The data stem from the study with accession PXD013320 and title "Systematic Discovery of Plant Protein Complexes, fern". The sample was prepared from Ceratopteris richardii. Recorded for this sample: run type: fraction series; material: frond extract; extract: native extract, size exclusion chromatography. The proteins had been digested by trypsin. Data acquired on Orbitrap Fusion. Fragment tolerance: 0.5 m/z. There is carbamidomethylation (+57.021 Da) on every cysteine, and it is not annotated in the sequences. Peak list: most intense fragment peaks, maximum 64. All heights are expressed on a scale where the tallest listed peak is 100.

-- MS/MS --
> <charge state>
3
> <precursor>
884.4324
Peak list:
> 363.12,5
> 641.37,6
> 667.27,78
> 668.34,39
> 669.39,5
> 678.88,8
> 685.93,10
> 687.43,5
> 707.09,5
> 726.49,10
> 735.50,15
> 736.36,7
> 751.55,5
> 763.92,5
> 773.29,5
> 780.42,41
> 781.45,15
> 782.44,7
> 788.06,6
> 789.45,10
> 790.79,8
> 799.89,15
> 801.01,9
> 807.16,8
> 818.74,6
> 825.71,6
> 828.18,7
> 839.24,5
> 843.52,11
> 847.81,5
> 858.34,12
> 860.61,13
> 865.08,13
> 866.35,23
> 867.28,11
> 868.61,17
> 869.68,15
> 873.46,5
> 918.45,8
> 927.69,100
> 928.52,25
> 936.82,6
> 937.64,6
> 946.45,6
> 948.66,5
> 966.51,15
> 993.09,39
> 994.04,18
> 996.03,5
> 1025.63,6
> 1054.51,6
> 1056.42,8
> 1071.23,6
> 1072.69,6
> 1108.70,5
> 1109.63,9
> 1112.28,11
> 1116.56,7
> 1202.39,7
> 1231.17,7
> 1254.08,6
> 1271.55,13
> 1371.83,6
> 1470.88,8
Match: EIWPSSEEIAEVVESSVLPEM[+15.9949]FK (fairly confident, 90%)
Chemical formula: C119H183N25O41S | Precursor error: +1.1 ppm | Matched intensity: 52% | Backbone bonds with an ion: 8 of 22 | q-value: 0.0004 | Source protein: Aconitate hydratase (KP509_20G029300, A0A8T2SEQ8) | Taxon: Ceratopteris richardii | Neutral mass: 2650.275 Da | Order not fixed by the main ion series: E1-W3, P4-E11, S16-V17, P19-K23
Interpreted peaks: y11^2+ at 641.37; y5 at 667.27; y5 13C at 668.34; b12^2+ at 685.93; b13-H2O^2+ at 726.49; b13^2+ at 735.50; y6 at 780.42; y6 13C at 781.45; y14^2+ or b14-H2O^2+ at 790.79; b14^2+ at 799.89; b15^2+ at 843.52; b17-H2O^2+ at 927.69; y8 at 966.51; b18^2+ at 993.09; y20^2+ at 1112.28; b11 at 1271.55